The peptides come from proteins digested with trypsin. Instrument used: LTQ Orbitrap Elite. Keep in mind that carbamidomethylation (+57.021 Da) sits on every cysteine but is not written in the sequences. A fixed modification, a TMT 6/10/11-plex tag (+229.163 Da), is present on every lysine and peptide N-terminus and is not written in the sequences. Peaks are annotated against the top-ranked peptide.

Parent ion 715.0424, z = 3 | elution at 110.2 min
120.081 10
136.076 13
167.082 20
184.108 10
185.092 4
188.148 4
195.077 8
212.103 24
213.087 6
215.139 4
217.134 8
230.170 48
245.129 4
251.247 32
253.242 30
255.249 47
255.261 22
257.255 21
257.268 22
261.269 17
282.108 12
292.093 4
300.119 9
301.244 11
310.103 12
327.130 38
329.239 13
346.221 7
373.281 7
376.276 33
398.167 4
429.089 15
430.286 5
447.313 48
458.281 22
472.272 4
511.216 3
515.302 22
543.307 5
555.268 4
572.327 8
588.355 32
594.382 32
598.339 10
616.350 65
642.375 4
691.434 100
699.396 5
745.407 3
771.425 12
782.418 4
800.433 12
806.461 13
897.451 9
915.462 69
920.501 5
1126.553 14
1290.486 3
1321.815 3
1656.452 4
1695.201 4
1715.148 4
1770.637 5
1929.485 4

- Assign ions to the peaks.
  376.276 is y1 +K; 447.313 is y2 +A; 594.382 is y3 +F; 691.434 is y4 +P; 346.221 is y4++; 806.461 is y5 +D; 920.501 is y6 +N; 329.239 is b1 +V; 458.281 is b2 +E; 515.302 is b3 +G; 616.350 is b4 +T; 800.433 is b6 +PS; 915.462 is b7 +D; 1126.553 is b9 +PN; 598.339 is b4-H2O; 782.418 is b6-H2O; 897.451 is b7-H2O; 301.244 is a1; 430.286 is a2; 588.355 is a4; 167.082 is internal PS-H2O; 184.108 is internal PN-CO; 185.092 is internal PS; 212.103 is internal PN; 213.087 is internal DP; 217.134 is internal PF-CO; 245.129 is internal PF; 282.108 is internal PSD-H2O; 300.119 is internal PSD; 327.130 is internal DPN; 511.216 is internal PSDPN; 120.081 is Imm-F; 230.170 is cleaved tag

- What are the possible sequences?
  {"VEGTPSDPNPNDPFAK": "99%"}

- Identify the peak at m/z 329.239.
  What appears at m/z 329.239 is b1, namely the first residue (V), charge 1+.

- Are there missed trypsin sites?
  Zero missed sites.